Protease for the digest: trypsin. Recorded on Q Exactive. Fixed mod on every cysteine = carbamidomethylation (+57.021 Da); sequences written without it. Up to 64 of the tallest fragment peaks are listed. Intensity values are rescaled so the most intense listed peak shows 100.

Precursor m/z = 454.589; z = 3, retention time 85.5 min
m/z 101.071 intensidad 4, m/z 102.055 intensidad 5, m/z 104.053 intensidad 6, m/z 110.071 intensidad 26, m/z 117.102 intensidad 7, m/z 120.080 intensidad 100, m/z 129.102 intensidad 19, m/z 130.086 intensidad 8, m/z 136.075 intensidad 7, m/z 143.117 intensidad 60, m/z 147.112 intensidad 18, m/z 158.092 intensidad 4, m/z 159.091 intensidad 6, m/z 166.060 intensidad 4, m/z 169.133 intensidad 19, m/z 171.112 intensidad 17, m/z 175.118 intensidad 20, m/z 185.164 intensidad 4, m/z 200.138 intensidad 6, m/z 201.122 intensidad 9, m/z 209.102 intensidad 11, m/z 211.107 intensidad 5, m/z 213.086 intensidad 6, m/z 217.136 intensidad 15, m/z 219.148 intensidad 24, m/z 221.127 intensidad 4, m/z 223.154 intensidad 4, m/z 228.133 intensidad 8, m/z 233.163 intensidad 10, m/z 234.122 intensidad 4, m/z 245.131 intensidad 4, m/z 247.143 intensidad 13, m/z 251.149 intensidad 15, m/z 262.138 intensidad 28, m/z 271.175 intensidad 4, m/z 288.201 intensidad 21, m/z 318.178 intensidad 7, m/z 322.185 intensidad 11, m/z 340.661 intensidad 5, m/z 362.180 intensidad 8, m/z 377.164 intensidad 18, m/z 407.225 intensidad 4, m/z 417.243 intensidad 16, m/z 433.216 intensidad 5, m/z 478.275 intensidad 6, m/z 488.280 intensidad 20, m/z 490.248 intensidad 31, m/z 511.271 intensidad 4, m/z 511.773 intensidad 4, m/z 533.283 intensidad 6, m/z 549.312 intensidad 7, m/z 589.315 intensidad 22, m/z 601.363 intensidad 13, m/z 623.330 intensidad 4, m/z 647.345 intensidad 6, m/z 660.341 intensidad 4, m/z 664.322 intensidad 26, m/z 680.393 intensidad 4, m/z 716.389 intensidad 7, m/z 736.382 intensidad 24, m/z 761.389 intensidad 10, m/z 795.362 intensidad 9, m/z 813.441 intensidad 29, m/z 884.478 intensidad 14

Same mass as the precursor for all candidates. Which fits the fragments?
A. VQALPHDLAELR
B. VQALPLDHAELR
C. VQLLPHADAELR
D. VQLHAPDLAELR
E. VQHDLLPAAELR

Chosen: D (VQLHAPDLAELR). Tally of matched b and y ions: 8 for A, 5 for B, 6 for C, 14 for D and 5 for E.

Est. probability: 0.99
Fragment matches: immonium Q = 101.071, immonium E = 102.055, immonium H = 110.071, y1-NH3 = 158.092, y1 = 175.118, a2 = 200.138, b2-NH3 = 211.107, b2 = 228.133, y2-NH3 = 271.175, y2 = 288.201, internal LHA = 322.185, y7^2+ = 407.225, y3 = 417.243, b4 = 478.275, y4 = 488.280, y9^2+ = 511.271, y9^2+ iso1 = 511.773, b5 = 549.312, y5 = 601.363, y11-NH3^2+ = 623.330, y6 = 716.389, b7 = 761.389, y7 = 813.441, y8 = 884.478
Probably mixed in: GLFVIDDK [z=2] - y1 = 147.112, b2 = 171.112, y2 = 262.138, b3 = 318.178, y3 = 377.164, y4 = 490.248, y5 = 589.315, y6 = 736.382